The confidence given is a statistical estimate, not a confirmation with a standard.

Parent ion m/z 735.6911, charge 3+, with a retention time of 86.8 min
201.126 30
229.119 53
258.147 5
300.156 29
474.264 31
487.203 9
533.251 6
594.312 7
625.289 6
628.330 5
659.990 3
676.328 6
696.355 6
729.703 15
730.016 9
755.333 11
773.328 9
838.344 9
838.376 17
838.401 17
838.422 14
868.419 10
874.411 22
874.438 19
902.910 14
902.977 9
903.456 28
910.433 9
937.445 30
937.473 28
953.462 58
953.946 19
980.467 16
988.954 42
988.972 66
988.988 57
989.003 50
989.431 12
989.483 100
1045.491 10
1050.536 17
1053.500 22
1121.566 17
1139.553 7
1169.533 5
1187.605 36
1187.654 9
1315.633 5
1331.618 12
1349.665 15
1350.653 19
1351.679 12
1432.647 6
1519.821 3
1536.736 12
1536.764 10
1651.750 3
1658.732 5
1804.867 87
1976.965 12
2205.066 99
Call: VEATGPNWYHIVYNSPTEK (99%)
Modifications: none
Calculated mass: 2204.0538 Da
Explained intensity: 54%
Bonds covered: 12 of 18
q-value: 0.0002
Source protein: ATP-binding cassette sub-family D member 4 (D915_008838, A0A4E0R2E0)
Taxon: Fasciola hepatica
Order not fixed by the main ion series: P6-N7, Y13-S15, P16-K19
Identified fragments: a(2) 201.126 | b(2) 229.119 | y(2)-H2O 258.147 | b(3) 300.156 | y(4) 474.264 | y(10) 2+ 594.312 | parent-NH3 3+ 730.016 | b(8)-NH3 838.376 | y(7) 838.401 | y(14) 2+ 874.438 | y(8) 937.473 | y(16) 2+ 953.462 | y(17)-NH3 2+ 980.467 | y(17) 2+ 988.972 | y(9) 1050.536 | y(18) 2+ 1053.500 | y(10) 1187.605 | b(12)-H2O 1349.665 | y(11) 1350.653 | y(12) 1536.736 | y(15) 1804.867 | y(17) 1976.965 | parent 2205.066

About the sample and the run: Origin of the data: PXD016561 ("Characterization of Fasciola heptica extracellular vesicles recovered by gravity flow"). Sample origin: Fasciola hepatica. Experimental condition: material: extracellular vesicles from excretory-secretory products; time: adult stage, 5 h culture; extract: gravity flow dialysis isolation. Enzyme used for proteolysis: trypsin.